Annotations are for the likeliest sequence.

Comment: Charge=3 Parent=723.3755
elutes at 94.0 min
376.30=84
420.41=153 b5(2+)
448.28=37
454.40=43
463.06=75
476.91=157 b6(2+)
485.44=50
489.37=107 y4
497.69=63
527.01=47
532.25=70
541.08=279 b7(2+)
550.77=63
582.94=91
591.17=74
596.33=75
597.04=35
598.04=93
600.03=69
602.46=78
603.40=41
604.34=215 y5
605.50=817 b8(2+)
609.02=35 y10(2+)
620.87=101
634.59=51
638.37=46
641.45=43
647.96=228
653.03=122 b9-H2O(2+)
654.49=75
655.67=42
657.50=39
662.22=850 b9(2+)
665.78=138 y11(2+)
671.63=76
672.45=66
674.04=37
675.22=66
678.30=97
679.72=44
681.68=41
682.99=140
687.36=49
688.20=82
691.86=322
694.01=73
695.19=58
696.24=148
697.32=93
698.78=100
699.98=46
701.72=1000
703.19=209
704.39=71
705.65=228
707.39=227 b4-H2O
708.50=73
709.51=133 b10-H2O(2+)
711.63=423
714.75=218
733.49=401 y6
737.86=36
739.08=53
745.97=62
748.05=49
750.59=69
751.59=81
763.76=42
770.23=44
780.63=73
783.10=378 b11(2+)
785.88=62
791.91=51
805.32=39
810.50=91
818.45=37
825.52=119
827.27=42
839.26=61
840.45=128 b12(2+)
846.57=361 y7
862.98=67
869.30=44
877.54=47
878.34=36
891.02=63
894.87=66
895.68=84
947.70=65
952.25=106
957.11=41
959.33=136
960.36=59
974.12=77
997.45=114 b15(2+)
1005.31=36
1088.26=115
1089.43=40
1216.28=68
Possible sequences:
1. (tmt)-QHTENIQELLEDTNVR, probability 99%
Modifications: a TMT 6/10/11-plex tag on the N-terminus | Elemental formula: C88[13C]4H151N26[15N]O33 | Monoisotopic mass: 2167.1072 Da | Error: -1.2 ppm | Protein: Centrosomal protein of 112 kDa (CEP112, Q8N8E3) | Protein's organism: Homo sapiens

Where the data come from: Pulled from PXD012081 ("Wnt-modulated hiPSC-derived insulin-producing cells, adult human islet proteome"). Taxonomy: Homo sapiens. Sample details: run type: fraction series; material: hiPSC-derived pancreatic endocrine cells and adult pancreatic islets (mixed in TMT pool); extract: basic pH reversed-phase peptide fraction. Proteolytic enzyme: trypsin. Which instrument and fragmentation? Orbitrap Fusion and CID. Fragment m/z values are accurate only to about 0.5.